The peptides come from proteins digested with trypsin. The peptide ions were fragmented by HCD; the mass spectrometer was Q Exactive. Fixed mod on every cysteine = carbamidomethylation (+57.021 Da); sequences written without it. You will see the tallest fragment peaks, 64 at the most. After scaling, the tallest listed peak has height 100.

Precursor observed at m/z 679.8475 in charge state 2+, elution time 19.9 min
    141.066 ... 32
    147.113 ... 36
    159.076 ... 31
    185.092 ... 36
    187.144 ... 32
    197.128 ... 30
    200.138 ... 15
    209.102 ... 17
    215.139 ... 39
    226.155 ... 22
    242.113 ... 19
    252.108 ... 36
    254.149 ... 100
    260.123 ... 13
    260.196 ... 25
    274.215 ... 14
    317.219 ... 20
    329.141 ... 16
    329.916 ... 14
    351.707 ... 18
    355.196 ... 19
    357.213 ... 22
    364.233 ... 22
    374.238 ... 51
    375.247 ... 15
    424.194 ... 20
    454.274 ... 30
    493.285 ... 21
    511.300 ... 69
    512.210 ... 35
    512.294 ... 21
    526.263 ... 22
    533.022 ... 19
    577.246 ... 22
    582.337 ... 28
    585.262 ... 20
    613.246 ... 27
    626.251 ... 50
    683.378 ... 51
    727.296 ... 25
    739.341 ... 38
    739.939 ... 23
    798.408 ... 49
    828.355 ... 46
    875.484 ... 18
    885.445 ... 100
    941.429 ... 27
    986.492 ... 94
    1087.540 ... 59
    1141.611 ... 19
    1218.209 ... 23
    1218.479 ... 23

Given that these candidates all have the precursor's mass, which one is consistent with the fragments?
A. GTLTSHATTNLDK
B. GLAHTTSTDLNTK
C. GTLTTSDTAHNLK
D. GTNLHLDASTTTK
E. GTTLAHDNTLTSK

C - GTLTTSDTAHNLK.

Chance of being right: 99%
Labelled peaks:
- 147.113: y1
- 260.196: y2
- 374.238: y3
- 511.300: y4
- 582.337: y5
- 683.378: y6
- 798.408: y7
- 885.445: y8
- 986.492: y9
- 1087.540: y10
- 159.076: b2
- 357.213: y3-NH3
- 493.285: y4-H2O
- 141.066: b2-H2O
- 254.149: b3-H2O
- 355.196: b4-H2O
- 187.144: int TL-CO
- 197.128: int TL-H2O
- 209.102: int AH
- 215.139: int TL
- 252.108: int HN
- 424.194: int TAHN